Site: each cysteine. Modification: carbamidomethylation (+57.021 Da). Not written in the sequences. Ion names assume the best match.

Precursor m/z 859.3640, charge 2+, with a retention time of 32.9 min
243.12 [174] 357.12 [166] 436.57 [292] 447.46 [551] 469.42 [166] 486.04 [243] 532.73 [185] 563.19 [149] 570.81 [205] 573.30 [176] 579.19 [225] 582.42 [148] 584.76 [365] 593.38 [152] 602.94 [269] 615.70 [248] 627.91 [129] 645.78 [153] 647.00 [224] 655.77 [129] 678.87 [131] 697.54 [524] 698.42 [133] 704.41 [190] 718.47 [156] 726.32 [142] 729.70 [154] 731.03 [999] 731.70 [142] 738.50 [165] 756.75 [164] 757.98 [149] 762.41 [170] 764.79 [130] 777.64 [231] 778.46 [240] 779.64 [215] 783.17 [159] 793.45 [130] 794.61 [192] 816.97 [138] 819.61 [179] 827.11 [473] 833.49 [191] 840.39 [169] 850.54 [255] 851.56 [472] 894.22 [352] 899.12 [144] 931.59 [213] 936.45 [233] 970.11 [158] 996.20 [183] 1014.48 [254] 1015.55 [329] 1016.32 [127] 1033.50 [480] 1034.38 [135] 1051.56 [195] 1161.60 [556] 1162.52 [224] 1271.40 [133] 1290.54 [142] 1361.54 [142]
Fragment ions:
447.46 y4
697.54 y6 +SY
1014.48 y9 +STE
1161.60 y10 +M[Oxidation]
1290.54 y11 +E
1361.54 y12 +A
738.50 y13++ +N
243.12 b2 +IE
357.12 b3 +N
704.41 b6 +AEM[Oxidation]
593.38 y5-NH3
850.54 prec-H2O++
698.42 y6 iso1
1162.52 y10 iso1
Proposed peptides:
1. IENAEM[Oxidation]STESYDQGK: 99%
PTMs: oxidation on M6
Chemical formula: C69H108N18O31S
Matched intensity: 25%
Bonds covered: 7 of 14
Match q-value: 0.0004
Source protein: Nucleolar GTP-binding protein 2 (GNL2, Q13823)
Measured neutral mass: 1716.713 Da

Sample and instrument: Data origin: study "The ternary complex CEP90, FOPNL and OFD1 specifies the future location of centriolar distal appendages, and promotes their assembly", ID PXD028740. organism=Homo sapiens. The sample: strain: HEK293 Flp-In T-REx; material: centrosome-nucleus complexes; extract: streptavidin pull-down (BioID). Proteins were proteolysed with trypsin. How were the spectra acquired? On Orbitrap Fusion, using CID. MS2 resolution: low (0.5 m/z tolerance).